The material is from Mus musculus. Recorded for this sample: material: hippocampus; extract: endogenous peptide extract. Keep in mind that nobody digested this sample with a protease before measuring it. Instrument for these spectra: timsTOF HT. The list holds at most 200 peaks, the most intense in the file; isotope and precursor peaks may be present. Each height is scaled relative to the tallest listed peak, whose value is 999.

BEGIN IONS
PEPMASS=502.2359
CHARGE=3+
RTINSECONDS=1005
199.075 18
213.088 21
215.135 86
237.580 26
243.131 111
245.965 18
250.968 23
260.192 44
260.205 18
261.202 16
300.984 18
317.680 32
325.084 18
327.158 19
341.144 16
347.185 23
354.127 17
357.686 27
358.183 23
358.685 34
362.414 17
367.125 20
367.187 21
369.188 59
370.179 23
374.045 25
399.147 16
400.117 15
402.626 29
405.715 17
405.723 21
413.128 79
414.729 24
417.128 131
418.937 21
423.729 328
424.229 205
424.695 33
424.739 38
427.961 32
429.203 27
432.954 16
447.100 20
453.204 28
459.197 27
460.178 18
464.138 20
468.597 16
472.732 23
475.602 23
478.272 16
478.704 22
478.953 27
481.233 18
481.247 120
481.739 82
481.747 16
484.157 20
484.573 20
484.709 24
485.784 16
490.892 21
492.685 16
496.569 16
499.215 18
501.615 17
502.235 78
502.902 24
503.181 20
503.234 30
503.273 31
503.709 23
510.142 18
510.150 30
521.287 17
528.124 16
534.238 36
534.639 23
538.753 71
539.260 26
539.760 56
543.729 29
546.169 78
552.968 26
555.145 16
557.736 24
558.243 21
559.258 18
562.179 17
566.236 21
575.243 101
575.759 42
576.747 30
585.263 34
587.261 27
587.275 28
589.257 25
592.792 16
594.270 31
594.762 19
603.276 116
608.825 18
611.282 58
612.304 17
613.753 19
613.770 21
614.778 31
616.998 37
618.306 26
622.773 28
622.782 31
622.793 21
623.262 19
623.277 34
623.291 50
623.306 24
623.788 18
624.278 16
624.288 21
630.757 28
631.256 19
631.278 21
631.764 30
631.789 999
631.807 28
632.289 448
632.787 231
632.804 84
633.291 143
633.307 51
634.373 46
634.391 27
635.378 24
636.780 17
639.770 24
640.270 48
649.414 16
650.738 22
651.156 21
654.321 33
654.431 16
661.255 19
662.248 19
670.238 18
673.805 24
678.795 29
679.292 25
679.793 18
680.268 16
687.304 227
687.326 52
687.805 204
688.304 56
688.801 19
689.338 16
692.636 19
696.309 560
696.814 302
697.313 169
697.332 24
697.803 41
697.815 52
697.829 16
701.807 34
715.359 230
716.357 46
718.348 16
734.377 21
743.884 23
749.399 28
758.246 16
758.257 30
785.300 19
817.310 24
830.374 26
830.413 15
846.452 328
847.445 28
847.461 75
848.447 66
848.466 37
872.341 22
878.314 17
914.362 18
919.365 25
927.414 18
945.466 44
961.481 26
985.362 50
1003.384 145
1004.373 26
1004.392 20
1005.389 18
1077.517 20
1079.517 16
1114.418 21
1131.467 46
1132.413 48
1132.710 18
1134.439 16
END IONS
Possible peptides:
- LEGEDDPDRSMKL (confidence 99%)
Modifications: none; Monoisotopic mass: 1503.6875 Da; Error: -1.1 ppm; Explained intensity: 58%; Backbone bonds with an ion: 12 of 12; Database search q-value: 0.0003; Source protein: Chromogranin-A (Chga, P26339); Position in protein: 374-386; Species: Mus musculus; Neutral mass: 1503.686 Da
Peak labels:
631.789,y11 2+
696.309,y12 2+
632.289,y11 2+ 13C
423.729,y7 2+
846.452,y7
696.814,y12 2+ 13C
632.787,y11 2+ 13C2
715.359,internal PDRSMK
687.304,b12 2+
424.229,y7 2+ 13C
687.805,b12 2+ 13C
697.313,y12 2+ 13C2
633.291,y11 2+ 13C3
417.128,internal GEDD
481.247,y8 2+
603.276,y10 2+
243.131,b2
502.235,parent 3+
847.461,y7 13C
538.753,y9 2+
369.188,internal PDR
688.304,b12 2+ 13C2
697.815,y12 2+ 13C3
634.373,y5
716.357,internal PDRSMK 13C
848.466,y7 13C2
623.277,y11-NH3 2+
503.273,internal RSMK
622.782,y11-H2O 2+
594.270,y10-H2O 2+
678.795,b12-NH3 2+
749.399,y6
587.261,internal PDRSM
429.203,b4
539.260,y9 2+ 13C
961.481,y8
679.292,b12-NH3 2+ 13C
557.736,b10 2+
635.378,y5 13C
414.729,y7-H2O 2+
472.732,y8-NH3 2+
213.088,internal DP
688.801,b12 2+ 13C3
594.762,y10-NH3 2+
623.262,b11 2+
679.793,b12-NH3 2+ 13C2
481.747,y8 2+ 13C
496.569,parent-NH3 3+
478.272,y4